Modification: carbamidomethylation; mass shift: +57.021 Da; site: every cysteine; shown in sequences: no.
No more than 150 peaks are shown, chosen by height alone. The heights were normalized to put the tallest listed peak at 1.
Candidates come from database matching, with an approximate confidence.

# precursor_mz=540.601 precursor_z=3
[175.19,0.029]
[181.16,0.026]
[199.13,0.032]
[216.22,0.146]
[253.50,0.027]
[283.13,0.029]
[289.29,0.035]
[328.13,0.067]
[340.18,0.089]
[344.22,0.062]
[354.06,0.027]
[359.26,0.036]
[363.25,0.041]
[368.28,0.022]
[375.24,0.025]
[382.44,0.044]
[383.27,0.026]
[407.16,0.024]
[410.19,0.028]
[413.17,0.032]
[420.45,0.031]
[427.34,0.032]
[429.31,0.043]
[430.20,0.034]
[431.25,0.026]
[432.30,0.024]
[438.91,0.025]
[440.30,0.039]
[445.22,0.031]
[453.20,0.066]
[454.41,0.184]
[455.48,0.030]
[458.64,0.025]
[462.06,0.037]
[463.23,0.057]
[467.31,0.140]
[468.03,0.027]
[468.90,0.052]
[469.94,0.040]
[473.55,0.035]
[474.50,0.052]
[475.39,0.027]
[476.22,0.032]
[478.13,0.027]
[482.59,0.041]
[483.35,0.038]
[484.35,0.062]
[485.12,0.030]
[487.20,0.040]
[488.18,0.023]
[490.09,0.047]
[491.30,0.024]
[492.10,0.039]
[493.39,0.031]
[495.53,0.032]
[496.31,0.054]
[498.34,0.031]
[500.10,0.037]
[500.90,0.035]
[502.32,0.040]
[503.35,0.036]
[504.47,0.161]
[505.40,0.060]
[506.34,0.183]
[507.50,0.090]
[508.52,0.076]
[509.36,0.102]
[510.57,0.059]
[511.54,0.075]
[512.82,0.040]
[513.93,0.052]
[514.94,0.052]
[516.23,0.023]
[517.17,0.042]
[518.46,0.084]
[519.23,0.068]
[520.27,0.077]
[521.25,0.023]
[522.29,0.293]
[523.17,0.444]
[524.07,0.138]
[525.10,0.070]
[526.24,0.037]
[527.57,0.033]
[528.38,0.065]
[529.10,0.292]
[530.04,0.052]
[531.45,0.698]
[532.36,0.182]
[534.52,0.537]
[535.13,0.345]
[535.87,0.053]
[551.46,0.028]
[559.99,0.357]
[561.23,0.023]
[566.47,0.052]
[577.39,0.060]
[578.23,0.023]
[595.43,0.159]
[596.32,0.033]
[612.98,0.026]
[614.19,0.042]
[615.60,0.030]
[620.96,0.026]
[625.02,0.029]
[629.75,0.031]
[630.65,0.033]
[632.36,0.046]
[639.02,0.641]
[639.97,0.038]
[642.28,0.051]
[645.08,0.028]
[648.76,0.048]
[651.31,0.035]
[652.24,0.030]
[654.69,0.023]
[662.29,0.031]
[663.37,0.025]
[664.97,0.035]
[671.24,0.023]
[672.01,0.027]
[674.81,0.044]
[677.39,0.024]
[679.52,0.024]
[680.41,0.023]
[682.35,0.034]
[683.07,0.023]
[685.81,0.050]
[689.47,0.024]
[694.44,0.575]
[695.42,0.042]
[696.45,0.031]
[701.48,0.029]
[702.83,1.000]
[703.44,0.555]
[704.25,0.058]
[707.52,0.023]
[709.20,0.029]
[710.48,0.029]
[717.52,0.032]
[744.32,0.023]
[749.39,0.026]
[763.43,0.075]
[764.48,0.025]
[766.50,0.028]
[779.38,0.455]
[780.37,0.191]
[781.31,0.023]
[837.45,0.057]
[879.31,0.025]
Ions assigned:
ion	m/z
y_4	506.34
y_7 +GEA	763.43
y_9++ +GL	467.31
y_10++ +Q	531.45
y_11++ +G	559.99
y_12++ +A	595.43
y_13++ +S	639.02
y_14++ +Q	702.83
b_5	502.32
b_8 +GQG	744.32
b_2 or b_4++	216.22
b_11++ or y_10-H2O++	522.29
parent-H2O+++	534.52
y_7 isotope	764.48
Hits:
#1 SQQSAGQGLGEAPRPH, probability 99%
Molecular formula: C66H106N24O24
Intensity explained: 34%
Cleavages seen: 9 of 15
From protein: Breakpoint cluster region protein (Bcr, Q6PAJ1)
Position in protein: 216-231
Species: Mus musculus
Observed mass: 1618.781 Da
Termini: one end was not made by the enzyme
Residues the ladder does not order: S1-Q2, G10-A12, P13-H16

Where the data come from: Source organism: Mus musculus. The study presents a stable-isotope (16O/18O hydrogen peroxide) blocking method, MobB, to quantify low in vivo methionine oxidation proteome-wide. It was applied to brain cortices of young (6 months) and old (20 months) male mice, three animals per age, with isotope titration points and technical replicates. Recorded for this sample: strain: C57BL/6; material: brain cortex. Protein cleavage by trypsin. Which instrument and fragmentation? Orbitrap Fusion Lumos and CID. Fragment masses are of low resolution, good to about 0.5 m/z.